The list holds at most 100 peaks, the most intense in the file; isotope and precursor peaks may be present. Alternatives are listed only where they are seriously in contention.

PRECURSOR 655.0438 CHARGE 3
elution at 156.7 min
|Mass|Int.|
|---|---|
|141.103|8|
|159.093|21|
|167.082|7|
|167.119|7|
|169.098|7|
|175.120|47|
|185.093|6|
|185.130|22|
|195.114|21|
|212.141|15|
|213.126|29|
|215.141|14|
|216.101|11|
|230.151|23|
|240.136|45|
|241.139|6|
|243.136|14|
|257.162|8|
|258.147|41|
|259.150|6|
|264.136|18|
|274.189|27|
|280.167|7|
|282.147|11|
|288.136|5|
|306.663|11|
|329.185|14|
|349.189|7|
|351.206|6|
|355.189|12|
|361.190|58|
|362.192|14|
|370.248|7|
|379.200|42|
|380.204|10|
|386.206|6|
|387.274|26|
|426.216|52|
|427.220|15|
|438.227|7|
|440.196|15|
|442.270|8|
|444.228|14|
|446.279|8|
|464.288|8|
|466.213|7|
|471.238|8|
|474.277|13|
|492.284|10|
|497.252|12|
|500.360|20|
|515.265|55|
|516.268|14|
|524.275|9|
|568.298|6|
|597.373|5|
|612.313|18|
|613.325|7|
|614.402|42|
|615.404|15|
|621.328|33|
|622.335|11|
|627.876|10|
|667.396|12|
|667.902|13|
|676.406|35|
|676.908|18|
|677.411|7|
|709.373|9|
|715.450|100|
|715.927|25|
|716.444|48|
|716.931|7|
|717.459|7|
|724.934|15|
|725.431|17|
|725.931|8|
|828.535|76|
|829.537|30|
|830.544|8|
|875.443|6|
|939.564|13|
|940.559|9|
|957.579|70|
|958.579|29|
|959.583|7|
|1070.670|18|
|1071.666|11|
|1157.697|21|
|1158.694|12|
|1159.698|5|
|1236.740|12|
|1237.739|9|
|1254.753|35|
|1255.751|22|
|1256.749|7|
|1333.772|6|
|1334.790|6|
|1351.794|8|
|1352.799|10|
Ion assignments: 175.120 y1, 274.189 y2, 387.274 y3, 500.360 y4, 614.402 y5, 715.450 y6, 828.535 y7, 957.579 y8, 1070.670 y9, 1157.697 y10, 1254.753 y11, 627.876 y11^2, 1351.794 y12, 676.406 y12^2, 724.934 y13^2, 258.147 b2, 444.228 b3, 515.265 b4, 612.313 b5, 709.373 b6, 257.162 y2-NH3, 370.248 y3-NH3, 597.373 y5-NH3, 939.564 y8-H2O, 1236.740 y11-H2O, 667.396 y12-H2O^2, 715.927 y13-H2O^2, 240.136 b2-H2O, 426.216 b3-H2O, 497.252 b4-H2O, 875.443 b8-H2O, 230.151 a2, 141.103 int AP-CO, 167.082 int PS-H2O, 167.119 int PP-CO, 169.098 int AP, 185.093 int PS, 195.114 int PP, 215.141 int LT, 216.101 int TN, 243.136 int IE, 264.136 int PPS-H2O, 282.147 int PPS, 288.136 int TW, 329.185 int LTN, 379.200 int PPPS, 427.220 int PSIE, 442.270 int LTNL, 492.284 int PPPSI, 524.275 int PPSIE, 621.328 int PPPSIE, 159.093 imm. W, 241.139 b2-H2O M+1, 259.150 b2 M+1, 380.204 int PPPS M+1, 516.268 b4 M+1, 615.404 y5 M+1, 622.335 int PPPSIE M+1, 667.902 y12-H2O^2 M+1, 676.908 y12^2 M+1, 677.411 y12^2 M+2, 725.431 y13^2 M+1, 725.931 y13^2 M+2, 829.537 y7 M+1, 830.544 y7 M+2, 940.559 y8-H2O M+1, 958.579 y8 M+1, 959.583 y8 M+2, 1071.666 y9 M+1, 1158.694 y10 M+1, 1159.698 y10 M+2, 1237.739 y11-H2O M+1, 1255.751 y11 M+1, 1256.749 y11 M+2, 1352.799 y12 M+1
Best match: [Carbamidomethyl]-VTWAPPPSIELTNLLVR (0.85); or other (0.15)
PTMs: carbamidomethylation on the N-terminus
Formula: C91H147N23O25
Error: +8.0 ppm
Explained intensity: 81%
Backbone bonds with an ion: 15 of 16
Taxon: Mus musculus
Observed mass: 1962.110 Da
Order taken from the database: V1-T2

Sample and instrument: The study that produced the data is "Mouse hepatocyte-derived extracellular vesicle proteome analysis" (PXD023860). The sample is from Mus musculus. Experimental condition: strain: AML12; material: extracellular vesicles from hepatocyte conditioned medium; genotype: wild type; medium: serum-free medium; time: 48 h conditioning; extract: ultracentrifugation EV pellet. Protease used: trypsin. Data were collected on Q Exactive.